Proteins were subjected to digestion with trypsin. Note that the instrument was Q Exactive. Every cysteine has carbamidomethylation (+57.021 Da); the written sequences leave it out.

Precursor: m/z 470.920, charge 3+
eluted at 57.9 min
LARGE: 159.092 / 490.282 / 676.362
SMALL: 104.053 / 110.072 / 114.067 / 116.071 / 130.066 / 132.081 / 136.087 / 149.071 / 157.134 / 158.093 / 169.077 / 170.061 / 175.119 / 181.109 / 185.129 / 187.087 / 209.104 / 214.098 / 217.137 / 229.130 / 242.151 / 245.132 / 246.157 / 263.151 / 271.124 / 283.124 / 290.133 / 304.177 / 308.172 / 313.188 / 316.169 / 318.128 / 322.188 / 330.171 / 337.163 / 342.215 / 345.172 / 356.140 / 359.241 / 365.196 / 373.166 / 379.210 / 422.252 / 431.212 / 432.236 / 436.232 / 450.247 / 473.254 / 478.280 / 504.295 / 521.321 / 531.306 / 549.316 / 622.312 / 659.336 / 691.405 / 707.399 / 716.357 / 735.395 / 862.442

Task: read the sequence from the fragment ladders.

Precursor m/z = 470.920, charge = 3+, neutral mass = 1409.738 Da.

y ions in order from the C-terminus, measured from water plus a proton (19.018):
y1 175.119: +156.101 = R
y2 246.157: +71.038 = A
y3 359.241: +113.084 = L/I
y4 490.282: +131.041 = M
y5 676.362: +186.080 = W
y6 862.442: +186.080 = W
End of the y ladder to MH+: 548.30 = residues not identified by this step

From a start of one proton (1.007), the b ions read from the N-terminal end:
b2 209.104: +208.097 = a gap that fits A + H (order open)
b3 322.188: +113.084 = L/I
b4 379.210: +57.022 = G
b5 450.247: +71.037 = A
b6 549.316: +99.069 = V
b7 735.395: +186.079 = W

From these steps alone: [208.097]LGAVWWMLAR. L = Leu or Ile.

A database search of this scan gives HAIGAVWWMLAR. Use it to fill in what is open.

Gap 208.097 -> HA (208.096)
Its calculated mass is 1409.739 Da, and the precursor gives 1409.738.

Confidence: 0.99
Assignments: 175.119 y1+; 246.157 y2+; 359.241 y3+; 490.282 y4+; 676.362 y5+; 862.442 y6+; 209.104 b2+; 322.188 b3+; 379.210 b4+; 450.247 b5+; 549.316 b6+; 735.395 b7+; 158.093 y1-NH3+; 229.130 y2-NH3+; 342.215 y3-NH3+; 473.254 y4-NH3+; 659.336 y5-NH3+; 330.171 y5-NH3++; 304.177 b3-H2O+; 432.236 b5-H2O+; 531.306 b6-H2O+; 181.109 a2+; 422.252 a5+; 521.321 a6+; 707.399 a7+; 157.134 AI-CO internal; 185.129 AI internal; 217.137 ML-CO internal; 242.151 AIG internal; 245.132 ML internal; 290.133 WM-CO internal; 313.188 AIGA internal; 316.169 MLA internal; 318.128 WM internal; 345.172 WW-CO internal; 373.166 WW internal; 431.212 WML internal; 104.053 M immonium; 110.072 H immonium; 159.092 W immonium